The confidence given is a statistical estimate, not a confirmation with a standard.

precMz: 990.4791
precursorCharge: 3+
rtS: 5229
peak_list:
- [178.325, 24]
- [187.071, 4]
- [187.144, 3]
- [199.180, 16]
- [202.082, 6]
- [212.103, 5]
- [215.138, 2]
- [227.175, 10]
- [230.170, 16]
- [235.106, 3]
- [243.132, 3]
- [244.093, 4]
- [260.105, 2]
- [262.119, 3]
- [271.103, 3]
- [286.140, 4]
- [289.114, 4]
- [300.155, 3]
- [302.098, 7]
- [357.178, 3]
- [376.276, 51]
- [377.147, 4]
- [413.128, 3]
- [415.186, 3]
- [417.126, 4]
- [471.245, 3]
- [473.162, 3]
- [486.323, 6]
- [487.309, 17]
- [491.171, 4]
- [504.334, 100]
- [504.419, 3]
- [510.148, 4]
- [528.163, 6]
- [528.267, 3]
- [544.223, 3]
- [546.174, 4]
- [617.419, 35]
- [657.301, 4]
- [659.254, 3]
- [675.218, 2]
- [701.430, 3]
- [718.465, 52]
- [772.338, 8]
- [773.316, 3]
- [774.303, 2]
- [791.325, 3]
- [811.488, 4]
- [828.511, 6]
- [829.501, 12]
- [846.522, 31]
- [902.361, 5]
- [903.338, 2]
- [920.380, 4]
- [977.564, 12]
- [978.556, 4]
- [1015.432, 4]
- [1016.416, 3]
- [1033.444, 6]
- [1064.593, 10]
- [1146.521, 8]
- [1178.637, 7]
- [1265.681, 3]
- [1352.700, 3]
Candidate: LLEDGEDFNLGDALDSSNSMQTIQK[TMT6plex] (99%)
PTMs: a TMT 6/10/11-plex tag on K25; Molecular formula: C122[13C]4H202N31[15N]O48S; Monoisotopic mass: 2968.4175 Da; Error: -0.7 ppm; Matched intensity: 83%; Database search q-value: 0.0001; Organism: Homo sapiens; Residues whose order the peaks leave open: E3-D4, F8-N9, G11-D15
Identified fragments: y1 +K[TMT6plex] at 376.276; y2 +Q at 504.334; y3 +I at 617.419; y4 +T at 718.465; y5 +Q at 846.522; y6 +M at 977.564; y7 +S at 1064.593; y8 +N at 1178.637; y9 +S at 1265.681; y10 +S at 1352.700; b2 +LL at 227.175; b4 +ED at 471.245; b5 +G at 528.267; b6 +E at 657.301; b7 +D at 772.338; b9 +FN at 1033.444; b10 +L at 1146.521; y2-H2O at 486.323; y2-NH3 at 487.309; y4-NH3 at 701.430; y5-H2O at 828.511; y5-NH3 at 829.501; b9-H2O at 1015.432; b9-NH3 at 1016.416; a2 at 199.180; int GE at 187.071; int TI-CO at 187.144; int SN at 202.082; int TI at 215.138; int LE at 243.132; int GDA at 244.093; int MQ at 260.105; int FN at 262.119; int SSN-H2O at 271.103; int LGD at 286.140; int SSN at 289.114; int DAL at 300.155; int EDG at 302.098; int LGDA at 357.178; int DFN at 377.147; int DGED at 417.126; cleaved tag at 230.170

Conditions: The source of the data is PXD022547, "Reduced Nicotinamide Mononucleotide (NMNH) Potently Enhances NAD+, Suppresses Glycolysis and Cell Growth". Source species: Homo sapiens. Sample conditions: material: cultured cells. Proteins were cut into peptides with trypsin. Which instrument and fragmentation? Orbitrap Fusion Lumos and HCD.